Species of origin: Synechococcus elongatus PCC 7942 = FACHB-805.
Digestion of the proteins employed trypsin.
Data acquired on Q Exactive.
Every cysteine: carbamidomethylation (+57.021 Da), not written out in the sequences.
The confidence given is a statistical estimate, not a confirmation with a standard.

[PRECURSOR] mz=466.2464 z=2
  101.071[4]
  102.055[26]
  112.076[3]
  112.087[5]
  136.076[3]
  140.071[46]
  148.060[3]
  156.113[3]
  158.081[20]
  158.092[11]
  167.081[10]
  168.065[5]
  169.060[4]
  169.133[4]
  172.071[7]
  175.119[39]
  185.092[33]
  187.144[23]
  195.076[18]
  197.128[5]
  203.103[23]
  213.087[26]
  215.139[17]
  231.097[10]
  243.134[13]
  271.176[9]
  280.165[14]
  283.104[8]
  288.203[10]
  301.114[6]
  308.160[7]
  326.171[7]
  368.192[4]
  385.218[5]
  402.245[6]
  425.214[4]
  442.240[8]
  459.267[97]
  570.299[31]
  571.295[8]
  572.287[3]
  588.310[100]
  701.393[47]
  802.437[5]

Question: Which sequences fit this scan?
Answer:
1) ETLEGNLR (near certain, 99%)

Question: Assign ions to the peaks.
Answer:
  588.310 y5
  459.267 y4
  701.393 y6
  175.119 y1
  570.299 y5-H2O
  102.055 a1
  213.087 b2-H2O
  187.144 int. TL-CO
  203.103 a2
  215.139 int. TL
  243.134 int. LE
  158.092 y1-NH3
  288.203 y2
  231.097 b2
  271.176 y2-NH3
  283.104 int. EGN-H2O
  442.240 y4-NH3
  172.071 int. GN
  326.171 b3-H2O
  402.245 y3
  301.114 int. EGN
  112.087 immonium R-NH3
  385.218 y3-NH3
  197.128 int. TL-H2O
  802.437 y7

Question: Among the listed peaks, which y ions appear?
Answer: y1, y2, y3, y4, y5, y6 and y7.

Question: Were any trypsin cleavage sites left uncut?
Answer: Zero missed sites.